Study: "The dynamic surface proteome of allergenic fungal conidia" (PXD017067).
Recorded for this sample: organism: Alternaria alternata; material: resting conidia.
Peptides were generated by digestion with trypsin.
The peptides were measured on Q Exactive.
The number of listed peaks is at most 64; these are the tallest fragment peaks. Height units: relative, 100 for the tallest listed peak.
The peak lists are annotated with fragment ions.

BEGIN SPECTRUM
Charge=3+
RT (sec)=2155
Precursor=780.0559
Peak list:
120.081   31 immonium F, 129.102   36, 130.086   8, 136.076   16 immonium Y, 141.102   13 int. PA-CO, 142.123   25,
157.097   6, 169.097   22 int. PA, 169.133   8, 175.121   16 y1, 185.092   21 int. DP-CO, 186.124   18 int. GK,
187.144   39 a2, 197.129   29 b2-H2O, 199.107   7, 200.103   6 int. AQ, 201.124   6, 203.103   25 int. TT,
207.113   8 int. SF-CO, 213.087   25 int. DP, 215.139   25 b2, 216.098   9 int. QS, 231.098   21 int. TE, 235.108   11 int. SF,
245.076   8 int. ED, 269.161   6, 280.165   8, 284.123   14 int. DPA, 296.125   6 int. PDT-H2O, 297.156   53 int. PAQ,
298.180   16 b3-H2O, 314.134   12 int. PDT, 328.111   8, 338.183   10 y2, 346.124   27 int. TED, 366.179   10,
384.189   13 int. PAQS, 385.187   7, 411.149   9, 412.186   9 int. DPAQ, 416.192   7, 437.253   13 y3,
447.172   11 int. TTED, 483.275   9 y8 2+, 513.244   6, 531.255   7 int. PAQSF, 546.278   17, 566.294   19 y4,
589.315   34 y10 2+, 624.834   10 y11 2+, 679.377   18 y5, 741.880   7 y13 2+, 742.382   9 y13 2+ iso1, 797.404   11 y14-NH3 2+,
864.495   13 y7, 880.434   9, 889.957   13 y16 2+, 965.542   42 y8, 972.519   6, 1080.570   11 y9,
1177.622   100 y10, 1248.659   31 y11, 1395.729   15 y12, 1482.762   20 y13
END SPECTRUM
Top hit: ITTEDPAQSFAPDTGKIEVYR - very high, 99%
PTMs: none; Molecular formula: C103H160N26O36; Monoisotopic mass: 2337.1489 Da; Error: -1.3 ppm; Intensity explained: 83%; Backbone bonds with an ion: 14 of 20; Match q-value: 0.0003; Protein match: Pyruvate carboxylase (AA0117_g6085, A0A177DP67); Residues: 389-409; Order not fixed by the main ion series: I1-T2, T3-D5, P6-Q8, G15-K16